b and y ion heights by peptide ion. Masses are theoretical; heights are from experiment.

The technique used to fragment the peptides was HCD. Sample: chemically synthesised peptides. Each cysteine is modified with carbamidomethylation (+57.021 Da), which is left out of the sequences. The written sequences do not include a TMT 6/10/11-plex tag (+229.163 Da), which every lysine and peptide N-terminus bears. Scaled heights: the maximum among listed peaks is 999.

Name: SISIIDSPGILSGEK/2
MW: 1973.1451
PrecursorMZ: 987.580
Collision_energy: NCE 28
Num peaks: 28
317.202 140 b(1)
376.276 230 y(1)
430.286 240 b(2)
505.318 30 y(2)
515.311 20 y(8)^2
517.318 190 b(3)
562.340 130 y(3)
630.402 350 b(4)
649.372 200 y(4)
743.486 290 b(5)
762.456 170 y(5)
829.482 10 y(14)^2
858.513 999 b(6)
875.540 30 y(6)
932.561 60 y(7)
945.545 350 b(7)
1029.614 380 y(8)
1042.598 10 b(8)
1099.620 30 b(9)
1116.646 679 y(9)
1212.704 80 b(10)
1231.673 200 y(10)
1325.788 60 b(11)
1344.757 170 y(11)
1412.820 20 b(12)
1457.841 30 y(12)
1544.873 70 y(13)
1657.957 20 y(14)

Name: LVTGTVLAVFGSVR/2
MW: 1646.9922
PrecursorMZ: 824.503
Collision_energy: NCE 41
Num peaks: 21
175.119 529 y(1)
274.187 40 y(2)
343.254 999 b(1)
418.241 110 y(4)
442.323 480 b(2)
543.370 120 b(3)
565.309 80 y(5)
600.392 120 b(4)
664.378 80 y(6)
701.440 390 b(5)
735.415 120 y(7)
800.508 490 b(6)
848.499 130 y(8)
913.592 330 b(7)
947.567 90 y(9)
984.629 290 b(8)
1048.615 70 y(10)
1083.698 110 b(9)
1105.636 280 y(11)
1206.684 500 y(12)
1305.753 400 y(13)

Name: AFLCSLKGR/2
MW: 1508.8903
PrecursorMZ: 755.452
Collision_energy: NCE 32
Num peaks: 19
175.119 260 y(1)
232.140 100 y(2)
301.207 679 b(1)
448.276 470 b(2)
561.360 380 b(3)
589.398 80 y(3)
605.352 150 y(8)^2
639.886 130 b(7)^2
668.397 130 b(8)^2
702.482 120 y(4)
721.390 180 b(4)
789.514 280 y(5)
808.422 170 b(5)
921.507 160 b(6)
949.545 739 y(6)
1062.629 709 y(7)
1209.698 999 y(8)
1278.764 110 b(7)
1335.786 519 b(8)

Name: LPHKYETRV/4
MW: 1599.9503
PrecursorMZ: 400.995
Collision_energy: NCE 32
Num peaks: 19
118.086 10 y(1)
274.187 20 y(2)
289.187 330 b(3)^2
312.213 190 b(4)^3
343.254 999 b(1)
366.567 40 b(5)^3
375.235 240 y(3)
387.891 40 y(7)^3
409.581 60 b(6)^3
420.242 60 y(8)^3
440.307 430 b(2)
443.264 10 b(7)^3
467.816 60 b(4)^2
504.278 130 y(4)
512.803 589 y(6)^2
577.366 20 b(3)
581.333 150 y(7)^2
629.859 50 y(8)^2
667.341 370 y(5)

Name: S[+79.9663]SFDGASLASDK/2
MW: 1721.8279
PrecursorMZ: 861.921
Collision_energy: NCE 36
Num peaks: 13
376.276 999 y(1)
397.169 110 b(1)
491.303 160 y(2)
578.335 260 y(3)
649.372 220 y(4)
746.296 50 b(4)
762.456 70 y(5)
849.488 150 y(6)
920.525 40 y(7)
977.547 200 y(8)
1092.573 30 y(9)
1239.642 30 y(10)
1326.674 20 y(11)

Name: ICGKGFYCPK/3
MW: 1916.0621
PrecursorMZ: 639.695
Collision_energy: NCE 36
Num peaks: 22
237.168 30 y(2)^2
343.254 360 b(1)
376.276 270 y(1)
459.286 120 b(4)^2
473.328 999 y(2)
487.797 140 b(5)^2
503.285 150 b(2)
560.306 40 b(3)
561.331 360 b(6)^2
633.359 380 y(3)
642.862 280 b(7)^2
679.389 70 y(7)^2
707.899 220 y(8)^2
722.878 529 b(8)^2
787.915 859 y(9)^2
796.422 240 y(4)
917.564 30 b(4)
943.491 100 y(5)
974.586 20 b(5)
1000.512 210 y(6)
1284.718 100 b(7)
1444.748 80 b(8)